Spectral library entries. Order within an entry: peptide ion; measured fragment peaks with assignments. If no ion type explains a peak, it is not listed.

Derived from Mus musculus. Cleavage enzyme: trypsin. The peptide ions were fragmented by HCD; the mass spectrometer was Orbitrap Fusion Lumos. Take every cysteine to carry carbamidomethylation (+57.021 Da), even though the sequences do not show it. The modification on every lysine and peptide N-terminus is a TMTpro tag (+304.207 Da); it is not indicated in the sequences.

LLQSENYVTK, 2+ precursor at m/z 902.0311
305.214; 40 = tag ion / 451.320; 72 = y1 / 552.368; 100 = y2 / 651.436; 41 = y3 / 746.474; 21 = b4 /
814.500; 37 = y4 / 961.564; 18 = a6 / 989.560; 80 = b6 / 1057.587; 11 = y6 / 1124.629; 31 = a7 /
1152.622; 82 = b7 / 1223.696; 13 = a8 / 1251.691; 45 = b8 / 1352.739; 17 = b9
P(correct): 0.85
Also possible: LLQSNEYVTK (prob. 0.15)